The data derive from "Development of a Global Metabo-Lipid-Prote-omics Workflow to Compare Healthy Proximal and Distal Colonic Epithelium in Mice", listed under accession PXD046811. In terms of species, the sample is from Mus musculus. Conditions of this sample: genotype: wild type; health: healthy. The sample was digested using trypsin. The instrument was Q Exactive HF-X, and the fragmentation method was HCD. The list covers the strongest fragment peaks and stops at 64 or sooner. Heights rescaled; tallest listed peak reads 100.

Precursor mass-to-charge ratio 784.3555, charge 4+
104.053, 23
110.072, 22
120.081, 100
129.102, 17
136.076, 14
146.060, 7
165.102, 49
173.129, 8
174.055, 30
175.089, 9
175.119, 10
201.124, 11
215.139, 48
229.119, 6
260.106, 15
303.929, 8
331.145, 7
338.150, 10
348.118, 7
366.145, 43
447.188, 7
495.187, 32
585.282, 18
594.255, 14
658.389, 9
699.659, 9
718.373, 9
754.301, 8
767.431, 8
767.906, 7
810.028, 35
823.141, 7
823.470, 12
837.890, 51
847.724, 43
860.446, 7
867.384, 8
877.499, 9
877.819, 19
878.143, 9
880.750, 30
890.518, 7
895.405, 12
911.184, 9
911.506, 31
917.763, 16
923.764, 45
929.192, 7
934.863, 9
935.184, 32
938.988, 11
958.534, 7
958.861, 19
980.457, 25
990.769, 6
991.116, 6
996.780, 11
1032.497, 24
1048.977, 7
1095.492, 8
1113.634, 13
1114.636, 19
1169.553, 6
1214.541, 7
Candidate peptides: {"FW[+31.9898]EVISDEHGIDPTGSYHGDSDLQLER": 0.90}
Formula: C136H196N36O50
Precursor mass error: +0.9 ppm
Explained intensity: 54%
Bond coverage: 13 of 26
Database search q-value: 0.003
Peak labels: [(175.119, "y(1)"), (658.389, "y(5)"), (860.446, "y(7)"), (1032.497, "y(9)"), (1169.553, "y(10)"), (585.282, "y(10)++"), (837.890, "y(15)++"), (895.405, "y(16)++"), (980.457, "y(18)++"), (1048.977, "y(19)++"), (699.659, "y(19)+++"), (1214.541, "y(22)++"), (810.028, "y(22)+++"), (847.724, "y(23)+++"), (880.750, "y(24)+++"), (923.764, "y(25)+++"), (366.145, "b(2)"), (495.187, "b(3)"), (594.255, "b(4)"), (338.150, "a(2)"), (173.129, "internal-IS-CO"), (201.124, "internal-IS"), (229.119, "internal-EV"), (348.118, "internal-W[+31.9898]E"), (447.188, "internal-W[+31.9898]EV"), (110.072, "H immonium"), (120.081, "F immonium"), (136.076, "Y immonium")]